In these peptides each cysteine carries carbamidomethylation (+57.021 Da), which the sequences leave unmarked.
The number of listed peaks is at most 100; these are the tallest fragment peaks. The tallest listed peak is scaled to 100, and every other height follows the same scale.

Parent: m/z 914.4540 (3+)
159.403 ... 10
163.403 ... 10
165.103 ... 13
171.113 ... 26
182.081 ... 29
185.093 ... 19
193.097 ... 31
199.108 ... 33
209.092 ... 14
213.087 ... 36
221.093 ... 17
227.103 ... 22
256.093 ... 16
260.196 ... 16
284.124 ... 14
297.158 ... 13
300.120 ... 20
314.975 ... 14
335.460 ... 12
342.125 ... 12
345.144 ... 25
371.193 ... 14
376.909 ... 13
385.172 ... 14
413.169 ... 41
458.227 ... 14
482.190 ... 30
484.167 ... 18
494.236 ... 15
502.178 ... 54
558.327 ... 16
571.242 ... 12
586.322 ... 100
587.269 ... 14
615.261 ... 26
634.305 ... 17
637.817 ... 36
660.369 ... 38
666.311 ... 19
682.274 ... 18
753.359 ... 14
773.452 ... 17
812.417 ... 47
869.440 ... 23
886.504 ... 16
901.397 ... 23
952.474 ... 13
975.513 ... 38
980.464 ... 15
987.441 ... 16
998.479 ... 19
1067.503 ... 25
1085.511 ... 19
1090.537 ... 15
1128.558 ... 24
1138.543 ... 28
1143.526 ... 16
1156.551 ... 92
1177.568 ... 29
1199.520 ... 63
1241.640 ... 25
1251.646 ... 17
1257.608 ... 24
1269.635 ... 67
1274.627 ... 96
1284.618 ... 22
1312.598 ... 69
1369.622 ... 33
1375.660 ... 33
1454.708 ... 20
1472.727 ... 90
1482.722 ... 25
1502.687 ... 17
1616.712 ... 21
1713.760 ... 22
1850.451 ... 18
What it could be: {"KSAEGLPEGESALPTPSDSDISQANKL": "near certain, 99%"}
PTMs: none; Theoretical neutral mass: 2740.3403 Da; Precursor mass error: -0.0 ppm; Organism: Caenorhabditis elegans; Precursor neutral mass: 2740.340 Da
Ion assignments: 171.113 -> int. GL; 185.093 -> int. PS; 199.108 -> b2-17; 209.092 -> int. PE-18; 227.103 -> int. PE; 260.196 -> y2; 284.124 -> int. PEG; 300.120 -> int. PSD; 345.144 -> int. SAEG; 371.193 -> int. AEGL; 413.169 -> int. PEGE; 502.178 -> int. PSDSD; 558.327 -> a6; 586.322 -> b6; 615.261 -> int. PSDSDI; 637.817 -> y12^2+; 660.369 -> y6; 773.452 -> y7; 812.417 -> b8; 869.440 -> b9; 975.513 -> y9; 980.464 -> b10-18; 998.479 -> b10; 1067.503 -> b11-18; 1085.511 -> b11; 1090.537 -> y10; 1128.558 -> a12; 1138.543 -> b12-18; 1156.551 -> b12; 1177.568 -> y11; 1241.640 -> a13; 1257.608 -> y12-17; 1269.635 -> b13; 1274.627 -> y12; 1375.660 -> y13; 1454.708 -> y14-18; 1472.727 -> y14

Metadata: The sample under study is from Caenorhabditis elegans. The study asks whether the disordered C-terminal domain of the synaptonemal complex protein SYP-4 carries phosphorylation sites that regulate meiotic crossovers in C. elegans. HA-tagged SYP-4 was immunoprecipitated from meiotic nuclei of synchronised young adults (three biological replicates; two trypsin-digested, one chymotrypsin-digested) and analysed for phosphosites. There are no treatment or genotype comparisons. Conditions of this sample: strain: syp-4::ha(ie29); gfp::cosa-1(meIs8); genotype: HA-tagged SYP-4, GFP-tagged COSA-1; material: meiotic nuclei from germline; time: young adult (48 hours after L1); medium: peptone-enriched nematode growth medium with E. coli OP50; treatment: bait: anti-HA antibody (SYP-4::HA); extract: anti-HA immunoprecipitation, in-gel digestion. Proteins were proteolysed with chymotrypsin.